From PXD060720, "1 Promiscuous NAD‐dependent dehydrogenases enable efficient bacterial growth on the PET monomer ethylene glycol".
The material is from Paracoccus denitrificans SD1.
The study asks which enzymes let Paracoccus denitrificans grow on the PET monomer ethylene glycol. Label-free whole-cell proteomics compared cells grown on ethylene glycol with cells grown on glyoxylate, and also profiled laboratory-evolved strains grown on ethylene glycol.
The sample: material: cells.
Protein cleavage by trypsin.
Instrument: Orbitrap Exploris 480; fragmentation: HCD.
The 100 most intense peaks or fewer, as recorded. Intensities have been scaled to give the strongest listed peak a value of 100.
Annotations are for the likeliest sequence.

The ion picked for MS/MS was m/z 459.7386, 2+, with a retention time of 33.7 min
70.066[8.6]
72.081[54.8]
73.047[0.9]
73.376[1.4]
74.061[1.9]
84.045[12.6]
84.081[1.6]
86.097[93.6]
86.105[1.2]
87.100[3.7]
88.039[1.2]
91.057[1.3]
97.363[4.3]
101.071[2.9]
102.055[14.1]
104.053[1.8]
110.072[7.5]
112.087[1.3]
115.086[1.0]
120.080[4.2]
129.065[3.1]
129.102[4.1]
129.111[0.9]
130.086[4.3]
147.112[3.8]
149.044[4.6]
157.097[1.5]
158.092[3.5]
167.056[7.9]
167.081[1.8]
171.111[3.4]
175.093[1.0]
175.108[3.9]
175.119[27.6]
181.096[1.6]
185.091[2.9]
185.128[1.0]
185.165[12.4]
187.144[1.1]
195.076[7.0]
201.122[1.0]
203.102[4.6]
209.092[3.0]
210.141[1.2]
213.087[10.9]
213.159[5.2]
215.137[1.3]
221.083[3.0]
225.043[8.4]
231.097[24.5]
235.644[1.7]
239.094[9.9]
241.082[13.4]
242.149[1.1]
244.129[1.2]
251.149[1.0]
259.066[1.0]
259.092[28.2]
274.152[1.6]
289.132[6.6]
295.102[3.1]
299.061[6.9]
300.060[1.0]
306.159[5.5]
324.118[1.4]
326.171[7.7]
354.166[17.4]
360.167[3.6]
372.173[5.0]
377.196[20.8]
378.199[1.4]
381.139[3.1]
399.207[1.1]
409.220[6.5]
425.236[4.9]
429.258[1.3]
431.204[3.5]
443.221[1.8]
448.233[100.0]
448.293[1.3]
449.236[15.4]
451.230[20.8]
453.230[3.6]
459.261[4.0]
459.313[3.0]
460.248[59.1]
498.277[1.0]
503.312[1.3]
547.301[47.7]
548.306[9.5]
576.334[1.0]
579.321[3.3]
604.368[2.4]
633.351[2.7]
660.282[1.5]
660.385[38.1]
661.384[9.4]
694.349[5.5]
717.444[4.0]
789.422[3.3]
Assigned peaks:
- 72.081: imm(V)
- 84.045: imm(E-H2O)
- 86.097: imm(L/I)
- 87.100: imm(L/I) iso1
- 102.055: a1+
- 104.053: imm(M)
- 112.087: imm(R-NH3)
- 158.092: y1-NH3+
- 171.111: int. VA
- 175.119: y1+
- 185.165: int. LV-CO
- 213.159: int. LV
- 231.097: a2+
- 241.082: b2-H2O+
- 242.149: int. VAA
- 259.092: b2+
- 274.152: y5++
- 289.132: y2-NH3+
- 306.159: y2+
- 354.166: b3-H2O+
- 360.167: y3-NH3+
- 372.173: b3+
- 377.196: y3+
- 378.199: y3+ iso1
- 431.204: y4-NH3+
- 448.233: y4+
- 449.236: y4+ iso1
- 451.230: parent-NH3++
- 453.230: b4-H2O+
- 547.301: y5+
- 548.306: y5+ iso1
- 660.385: y6+
- 661.384: y6+ iso1
- 789.422: y7+
Proposed peptide: EELVAAMR (confidence 99%)
Mods: none | Bonds covered: 7 of 7 | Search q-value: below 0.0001 | Taxon: Paracoccus denitrificans